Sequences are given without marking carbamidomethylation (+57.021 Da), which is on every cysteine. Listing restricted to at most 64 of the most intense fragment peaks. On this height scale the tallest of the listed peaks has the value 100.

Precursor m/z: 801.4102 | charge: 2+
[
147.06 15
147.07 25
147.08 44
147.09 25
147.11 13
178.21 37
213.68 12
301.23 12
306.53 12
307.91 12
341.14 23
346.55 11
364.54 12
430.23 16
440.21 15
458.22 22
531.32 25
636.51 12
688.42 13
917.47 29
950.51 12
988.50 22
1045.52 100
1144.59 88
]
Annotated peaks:
531.32  y_5
917.47  y_9
988.50  y_10 +A
1045.52  y_11 +G
1144.59  y_12 +V
458.22  b_5
341.14  b_4-H2O
440.21  b_5-H2O
430.23  a_5
ID: EASAVVGADGVDSVVAR
Reliability: probable
Runners-up: none
Modifications: none
Elemental formula: C66H112N20O26
Monoisotopic mass: 1600.8057 Da
Precursor error: +0.1 ppm
Intensity explained: 56%
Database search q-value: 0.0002
Protein: Salicylate hydroxylase (MSMEG_4641, A0R165)
Organism: Mycolicibacterium smegmatis
Measured neutral mass: 1600.806 Da
Order not shown by the fragments: E1-V5, D9-D12, S13-R17

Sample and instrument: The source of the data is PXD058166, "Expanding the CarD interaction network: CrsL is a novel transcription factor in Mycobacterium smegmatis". The sample was sourced from Mycolicibacterium smegmatis. Anti-FLAG M2 resin immunoprecipitation from lysates, elution with 3x FLAG peptide, tryptic digestion; nanoLC on Acclaim PepMap100 50 cm column coupled to Orbitrap Fusion Lumos, label-free. The sample: material: cells; genotype: wild type (untagged); time: stationary phase (24 h); medium: Middlebrook 7H9 with 0.2% glycerol and 0.05% Tween 80; extract: anti-FLAG immunoprecipitation eluate. The proteins were cleaved with trypsin. Spectra were acquired by HCD fragmentation; the instrument was Orbitrap Fusion Lumos.